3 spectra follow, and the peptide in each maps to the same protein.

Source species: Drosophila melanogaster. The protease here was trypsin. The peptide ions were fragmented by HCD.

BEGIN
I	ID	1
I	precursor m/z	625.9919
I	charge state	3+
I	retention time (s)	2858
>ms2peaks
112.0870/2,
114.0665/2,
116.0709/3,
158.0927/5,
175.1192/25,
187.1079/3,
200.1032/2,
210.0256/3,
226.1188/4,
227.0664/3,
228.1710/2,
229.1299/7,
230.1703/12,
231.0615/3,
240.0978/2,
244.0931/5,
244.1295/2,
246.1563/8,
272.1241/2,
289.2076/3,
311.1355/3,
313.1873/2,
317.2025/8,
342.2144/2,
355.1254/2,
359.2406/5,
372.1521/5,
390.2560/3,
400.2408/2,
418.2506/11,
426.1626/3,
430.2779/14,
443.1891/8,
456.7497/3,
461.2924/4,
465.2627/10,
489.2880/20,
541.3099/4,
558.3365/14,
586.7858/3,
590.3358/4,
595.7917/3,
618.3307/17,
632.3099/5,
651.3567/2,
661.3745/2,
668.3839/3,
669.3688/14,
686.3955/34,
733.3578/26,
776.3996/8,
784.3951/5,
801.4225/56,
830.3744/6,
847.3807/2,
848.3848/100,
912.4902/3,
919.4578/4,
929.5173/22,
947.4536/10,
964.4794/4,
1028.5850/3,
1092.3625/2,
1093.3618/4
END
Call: STAEDDVK[TMT6plex]DQQAIAR (secure)
Peak annotations: y1 at 175.1192 | y2 at 246.1563 | y3 at 359.2406 | y4 at 430.2779 | y5 at 558.3365 | y6 at 686.3955 | y7 at 801.4225 | b9^2 at 595.7917 | y1-NH3 at 158.0927 | y2-NH3 at 229.1299 | y3-NH3 at 342.2144 | y5-NH3 at 541.3099 | y6-NH3 at 669.3688 | y7-NH3 at 784.3951 | b9-H2O^2 at 586.7858 | internal QAI at 313.1873 | internal DQQ at 372.1521 | internal DQQA at 443.1891 | Imm-R-NH3 at 112.0870 | cleaved tag at 230.1703

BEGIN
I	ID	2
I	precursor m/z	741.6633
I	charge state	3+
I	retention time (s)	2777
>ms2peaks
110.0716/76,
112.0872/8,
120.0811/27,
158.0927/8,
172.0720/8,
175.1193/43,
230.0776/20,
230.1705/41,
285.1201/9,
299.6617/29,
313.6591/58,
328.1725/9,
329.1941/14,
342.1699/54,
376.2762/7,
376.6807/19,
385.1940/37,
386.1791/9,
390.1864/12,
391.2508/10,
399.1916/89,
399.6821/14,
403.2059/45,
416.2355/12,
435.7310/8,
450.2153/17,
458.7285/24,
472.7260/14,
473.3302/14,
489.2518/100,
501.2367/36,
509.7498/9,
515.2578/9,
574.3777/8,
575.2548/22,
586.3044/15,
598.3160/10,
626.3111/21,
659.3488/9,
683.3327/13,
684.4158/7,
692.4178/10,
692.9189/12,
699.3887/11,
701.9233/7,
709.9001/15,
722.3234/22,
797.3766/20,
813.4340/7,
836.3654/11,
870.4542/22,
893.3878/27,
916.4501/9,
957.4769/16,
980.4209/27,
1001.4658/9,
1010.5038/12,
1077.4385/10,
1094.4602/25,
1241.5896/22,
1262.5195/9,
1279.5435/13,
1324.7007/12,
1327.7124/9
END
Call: [TMT6plex]-SGN[Deamidated]HGNFGQNSGNFGDNNR (probable)
Peak annotations: y1 at 175.1193 | y3 at 403.2059 | y5 at 575.2548 | y6 at 722.3234 | y7 at 836.3654 | y8 at 893.3878 | y9 at 980.4209 | y10 at 1094.4602 | y12 at 1279.5435 | b3 at 489.2518 | b4 at 626.3111 | b4^2 at 313.6591 | b5 at 683.3327 | b5^2 at 342.1699 | b6 at 797.3766 | b6^2 at 399.1916 | b7^2 at 472.7260 | b8 at 1001.4658 | b8^2 at 501.2367 | y1-NH3 at 158.0927 | y3-H2O at 385.1940 | y3-NH3 at 386.1791 | y10-NH3 at 1077.4385 | y12-NH3 at 1262.5195 | b6-H2O^2 at 390.1864 | a4 at 598.3160 | internal GN at 172.0720 | internal DN at 230.0776 | Imm-H at 110.0716 | Imm-R-NH3 at 112.0872 | Imm-F at 120.0811 | cleaved tag at 230.1705

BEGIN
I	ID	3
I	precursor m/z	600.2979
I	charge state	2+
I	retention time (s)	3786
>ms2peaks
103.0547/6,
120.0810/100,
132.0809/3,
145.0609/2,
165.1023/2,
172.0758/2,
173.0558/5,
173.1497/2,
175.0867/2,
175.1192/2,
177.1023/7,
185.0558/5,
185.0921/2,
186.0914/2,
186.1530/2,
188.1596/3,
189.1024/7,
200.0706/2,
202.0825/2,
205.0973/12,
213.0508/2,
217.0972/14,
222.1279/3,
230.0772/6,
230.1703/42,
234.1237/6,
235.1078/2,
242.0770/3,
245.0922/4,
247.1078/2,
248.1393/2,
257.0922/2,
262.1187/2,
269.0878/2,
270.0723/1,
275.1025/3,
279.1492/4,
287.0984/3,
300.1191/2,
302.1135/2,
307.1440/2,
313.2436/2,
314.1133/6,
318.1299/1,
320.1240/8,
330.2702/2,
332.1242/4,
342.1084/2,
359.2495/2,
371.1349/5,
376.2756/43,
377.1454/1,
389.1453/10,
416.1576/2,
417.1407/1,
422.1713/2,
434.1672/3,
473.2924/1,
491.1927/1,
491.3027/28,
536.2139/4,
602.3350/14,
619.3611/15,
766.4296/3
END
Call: FGDNFQDK[TMT6plex] (secure)
Peak annotations: y1 at 376.2756 | y2 at 491.3027 | y3 at 619.3611 | y4 at 766.4296 | b2 at 205.0973 | b3 at 320.1240 | b4 at 434.1672 | y1-NH3 at 359.2495 | y2-H2O at 473.2924 | y3-NH3 at 602.3350 | b3-H2O at 302.1135 | b4-H2O at 416.1576 | b4-NH3 at 417.1407 | a2 at 177.1023 | internal GD-CO at 145.0609 | internal GD at 173.0558 | internal DN-CO at 202.0825 | internal DN at 230.0772 | internal NF-CO at 234.1237 | internal NF at 262.1187 | internal GDN at 287.0984 | internal DNF at 377.1454 | Imm-F at 120.0810 | cleaved tag at 230.1703

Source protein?
LD23647p (Dmel\CG5787, Q9VK59).

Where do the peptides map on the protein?
FGDNFQDK (122-129), SGNHGNFGQNSGNFGDNNR (276-294), STAEDDVKDQQAIAR (899-913).

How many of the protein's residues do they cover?
They cover 4% of the protein, 42 of its 950 residues.